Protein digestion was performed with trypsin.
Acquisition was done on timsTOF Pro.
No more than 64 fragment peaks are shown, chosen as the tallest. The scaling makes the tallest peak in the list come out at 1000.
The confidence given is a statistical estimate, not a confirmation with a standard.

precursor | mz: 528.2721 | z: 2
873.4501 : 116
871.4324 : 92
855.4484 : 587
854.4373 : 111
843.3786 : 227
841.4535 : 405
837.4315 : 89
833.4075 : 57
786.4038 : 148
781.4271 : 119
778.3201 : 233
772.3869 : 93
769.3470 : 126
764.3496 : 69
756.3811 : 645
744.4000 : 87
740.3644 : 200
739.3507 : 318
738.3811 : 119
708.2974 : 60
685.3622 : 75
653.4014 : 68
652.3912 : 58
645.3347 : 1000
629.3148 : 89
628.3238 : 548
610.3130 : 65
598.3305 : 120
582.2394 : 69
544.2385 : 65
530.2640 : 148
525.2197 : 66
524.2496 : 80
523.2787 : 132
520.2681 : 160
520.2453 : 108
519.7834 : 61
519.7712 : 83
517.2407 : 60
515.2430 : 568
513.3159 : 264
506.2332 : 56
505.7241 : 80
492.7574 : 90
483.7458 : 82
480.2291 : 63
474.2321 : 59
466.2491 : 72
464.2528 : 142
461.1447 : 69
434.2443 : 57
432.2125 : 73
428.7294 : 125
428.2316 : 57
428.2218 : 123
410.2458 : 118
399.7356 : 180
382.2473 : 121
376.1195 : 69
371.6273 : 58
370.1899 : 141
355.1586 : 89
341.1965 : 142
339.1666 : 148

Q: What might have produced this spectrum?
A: {"AEVQIC(+71.04)HGK": "99%"}

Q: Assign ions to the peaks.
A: y3 = 341.1965 | y4 = 515.2430 | y5 = 628.3238 | y6 = 756.3811 | y7 = 855.4484 | y7++ = 428.2316 | y8++ = 492.7574 | b4 = 428.2218 | y6-NH3 = 739.3507 | y6-NH3++ = 370.1899 | y8-H2O++ = 483.7458 | b5-H2O = 523.2787

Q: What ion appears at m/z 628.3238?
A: The ion at m/z 628.3238 is y5, corresponding to the last 5 residues (ICHGK), charge 1+.

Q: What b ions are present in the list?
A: b4.